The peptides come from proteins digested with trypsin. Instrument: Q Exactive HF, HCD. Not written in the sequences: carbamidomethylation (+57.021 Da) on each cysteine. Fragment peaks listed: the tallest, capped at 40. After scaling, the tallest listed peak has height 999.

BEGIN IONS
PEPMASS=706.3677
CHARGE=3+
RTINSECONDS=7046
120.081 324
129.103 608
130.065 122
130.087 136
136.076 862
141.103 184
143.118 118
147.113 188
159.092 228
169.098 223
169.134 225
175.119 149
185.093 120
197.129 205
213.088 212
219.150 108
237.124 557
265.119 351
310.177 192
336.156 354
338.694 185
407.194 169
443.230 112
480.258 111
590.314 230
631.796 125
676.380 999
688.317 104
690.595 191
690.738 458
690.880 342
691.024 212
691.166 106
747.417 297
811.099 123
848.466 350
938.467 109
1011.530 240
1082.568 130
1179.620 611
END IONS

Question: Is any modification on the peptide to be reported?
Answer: None.

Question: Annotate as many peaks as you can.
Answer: 175.12 [y1]; 480.26 [y4]; 676.38 [y6]; 338.69 [y6(2+)]; 747.42 [y7]; 848.47 [y8]; 1011.53 [y9]; 1082.57 [y10]; 1179.62 [y11]; 590.31 [y11(2+)]; 265.12 [b2]; 336.16 [b3]; 407.19 [b4]; 938.47 [b9]; 237.12 [a2]; 141.10 [internal AP-28]; 169.10 [internal AP]; 169.13 [internal PV-28]; 197.13 [internal PV]; 136.08 [Y immonium]

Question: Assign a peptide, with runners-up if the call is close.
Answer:
1. TYAAPVYTAPAYTAPVYAAR [0.99]

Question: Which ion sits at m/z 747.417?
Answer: Identity of m/z 747.417: y7 - the last 7 residues (APVYAAR), charge 1+.

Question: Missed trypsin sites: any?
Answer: None were missed.